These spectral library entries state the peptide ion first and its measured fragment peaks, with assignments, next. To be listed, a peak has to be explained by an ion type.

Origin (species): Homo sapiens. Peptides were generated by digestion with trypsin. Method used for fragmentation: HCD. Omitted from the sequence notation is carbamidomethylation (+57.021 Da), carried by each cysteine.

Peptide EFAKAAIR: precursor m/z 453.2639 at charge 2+
<peaks>
120.08;0.08 F immonium
143.08;0.05 internal AA
158.09;0.04 y(1)-17
175.12;0.29 y(1)
200.14;0.19 internal AK
249.12;0.35 a(2)
259.11;0.13 b(2)-18
271.18;0.05 y(2)-17
277.12;0.14 b(2)
279.69;0.03 y(5)^2
288.20;0.09 y(2)
315.21;0.06 y(6)^2
330.15;0.04 b(3)-18
342.21;0.02 y(3)-17
348.15;0.02 b(3)
359.24;0.35 y(3)
384.26;0.02 internal KAAI
388.74;0.06 y(7)^2
430.28;1.00 y(4)
444.26;0.65 precursor-18^2
458.24;0.02 b(4)-18
529.28;0.10 b(5)-18
558.37;0.35 y(5)
600.31;0.05 b(6)-18
612.38;0.01 y(6)-17
629.41;0.47 y(6)
713.40;0.04 b(7)-18
</peaks>
Confidence in the match: 99%

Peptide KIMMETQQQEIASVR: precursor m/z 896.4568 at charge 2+
<peaks>
175.12;0.36 y(1)
214.19;0.15 a(2)
217.14;0.11 internal IM-28
224.18;0.17 b(2)-18
225.16;0.10 b(2)-17
235.09;0.18 internal MM-28
242.19;0.18 b(2)
245.13;0.12 internal IM
261.09;0.08 internal ME
263.09;0.18 internal MM
274.19;0.07 y(2)
345.23;0.21 a(3)
355.22;0.18 b(3)-18
356.20;0.09 b(3)-17
361.22;0.29 y(3)
362.14;0.06 internal MET
373.23;0.26 b(3)
392.13;0.18 internal MME
432.26;0.47 y(4)
476.27;0.10 a(4)
493.18;0.08 internal MMET
504.27;0.10 b(4)
545.34;0.28 y(5)
605.31;0.09 a(5)
633.31;0.15 b(5)
674.38;0.24 y(6)
734.35;0.05 b(6)
785.42;0.06 y(7)-17
802.44;0.39 y(7)
862.42;0.08 b(7)
887.95;0.14 precursor-17^2
912.49;0.06 y(8)-18
913.47;0.09 y(8)-17
930.50;0.49 y(8)
1041.53;0.17 y(9)-17
1058.56;0.62 y(9)
1159.61;1.00 y(10)
1270.63;0.07 y(11)-18
1271.63;0.13 y(11)-17
1288.65;0.84 y(11)
1402.65;0.06 y(12)-17
1419.69;0.79 y(12)
1533.71;0.13 y(13)-17
1550.73;0.98 y(13)
1663.82;0.29 y(14)
</peaks>
Confidence in the match: 99%